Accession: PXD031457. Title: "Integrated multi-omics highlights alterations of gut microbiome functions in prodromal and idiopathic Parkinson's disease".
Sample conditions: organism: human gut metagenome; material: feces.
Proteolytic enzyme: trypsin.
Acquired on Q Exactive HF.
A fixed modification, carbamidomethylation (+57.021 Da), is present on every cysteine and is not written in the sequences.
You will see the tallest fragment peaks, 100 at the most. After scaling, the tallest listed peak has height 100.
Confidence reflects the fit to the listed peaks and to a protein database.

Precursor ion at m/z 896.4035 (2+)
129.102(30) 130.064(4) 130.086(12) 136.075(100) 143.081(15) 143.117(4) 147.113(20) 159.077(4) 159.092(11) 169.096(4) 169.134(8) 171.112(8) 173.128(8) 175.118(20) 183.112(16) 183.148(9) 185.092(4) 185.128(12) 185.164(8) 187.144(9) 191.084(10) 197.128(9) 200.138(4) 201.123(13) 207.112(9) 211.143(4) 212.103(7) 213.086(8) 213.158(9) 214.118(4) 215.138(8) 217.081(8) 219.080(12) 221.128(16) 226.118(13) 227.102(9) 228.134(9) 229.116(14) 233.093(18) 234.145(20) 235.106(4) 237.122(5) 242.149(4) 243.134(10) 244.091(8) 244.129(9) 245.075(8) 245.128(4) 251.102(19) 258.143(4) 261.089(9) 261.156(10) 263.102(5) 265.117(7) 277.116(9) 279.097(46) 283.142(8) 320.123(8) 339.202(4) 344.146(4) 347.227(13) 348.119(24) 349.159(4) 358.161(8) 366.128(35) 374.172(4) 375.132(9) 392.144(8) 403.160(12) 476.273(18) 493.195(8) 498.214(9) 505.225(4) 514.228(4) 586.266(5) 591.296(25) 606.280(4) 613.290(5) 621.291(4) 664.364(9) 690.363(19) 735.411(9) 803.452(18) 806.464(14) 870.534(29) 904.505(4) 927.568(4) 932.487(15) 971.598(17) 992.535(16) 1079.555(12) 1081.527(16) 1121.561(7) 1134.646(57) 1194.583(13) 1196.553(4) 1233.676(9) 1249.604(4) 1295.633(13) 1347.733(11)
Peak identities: 129.102 -> y1-H2O | 130.086 -> y1-NH3 | 136.075 -> imm. Y | 147.113 -> y1 | 234.145 -> y2 | 251.102 -> a2 | 261.089 -> b2-H2O | 279.097 -> b2 | 344.146 -> internal VDE | 347.227 -> y3 | 348.119 -> b3-H2O | 358.161 -> internal DEL | 366.128 -> b3 | 392.144 -> internal DFE | 476.273 -> y4 | 493.195 -> internal TDFE | 505.225 -> internal DFEL | 591.296 -> y5 | 690.363 -> y6 | 803.452 -> y7 | 932.487 -> y8 | 1079.555 -> y9 | 1194.583 -> y10 | 1295.633 -> y11
Possible peptides:
1) YDSMTDFELVDELSK (0.99)
Elemental formula: C78H118N16O30S | Calculated monoisotopic mass: 1790.7920 Da | Share of listed intensity explained: 41% | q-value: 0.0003 | Observed mass: 1790.792 Da